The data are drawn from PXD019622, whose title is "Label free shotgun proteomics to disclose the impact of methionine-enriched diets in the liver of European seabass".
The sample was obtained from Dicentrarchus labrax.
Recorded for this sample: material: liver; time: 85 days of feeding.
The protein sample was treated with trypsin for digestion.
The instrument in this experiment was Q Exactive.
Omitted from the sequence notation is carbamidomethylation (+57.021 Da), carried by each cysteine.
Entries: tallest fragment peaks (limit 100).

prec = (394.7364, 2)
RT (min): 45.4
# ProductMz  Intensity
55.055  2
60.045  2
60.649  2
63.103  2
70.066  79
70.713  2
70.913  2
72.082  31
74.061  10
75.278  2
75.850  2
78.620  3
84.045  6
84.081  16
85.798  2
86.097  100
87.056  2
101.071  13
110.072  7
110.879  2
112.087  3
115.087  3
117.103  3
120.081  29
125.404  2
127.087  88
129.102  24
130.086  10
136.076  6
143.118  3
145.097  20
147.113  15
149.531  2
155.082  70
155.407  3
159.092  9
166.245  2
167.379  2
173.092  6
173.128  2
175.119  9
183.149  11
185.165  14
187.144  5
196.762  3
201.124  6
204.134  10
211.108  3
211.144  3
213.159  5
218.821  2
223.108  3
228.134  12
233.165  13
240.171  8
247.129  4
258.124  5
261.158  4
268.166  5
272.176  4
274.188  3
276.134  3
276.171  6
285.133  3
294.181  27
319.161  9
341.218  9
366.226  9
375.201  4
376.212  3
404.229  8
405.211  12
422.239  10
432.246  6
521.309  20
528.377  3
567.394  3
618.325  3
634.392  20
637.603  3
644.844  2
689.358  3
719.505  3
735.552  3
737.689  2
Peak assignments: 70.066 [immonium P], 72.082 [immonium V], 84.045 [immonium Q-NH3], 84.081 [immonium K-NH3], 86.097 [immonium L/I], 101.071 [immonium Q], 120.081 [immonium F], 127.087 [a2], 129.102 [y1-H2O], 130.086 [y1-NH3], 147.113 [y1], 155.082 [b2], 183.149 [PI-CO internal], 185.165 [IV-CO internal], 211.144 [PI internal], 213.159 [IV internal], 228.134 [VQ internal], 240.171 [a3], 261.158 [y4++], 268.166 [b3], 276.134 [QF internal], 276.171 [y2-H2O], 294.181 [y2], 341.218 [IVQ internal], 366.226 [y6++], 375.201 [VQF internal], 404.229 [y3-H2O], 405.211 [y3-NH3], 422.239 [y3], 521.309 [y4], 634.392 [y5]
Candidates:
- GPIVQFK (secure, 99%)
Modified residues: none | Elemental formula: C38H61N9O9 | Mass error: -1.2 ppm | Neutral mass: 787.458 Da | Residues the ladder does not order: none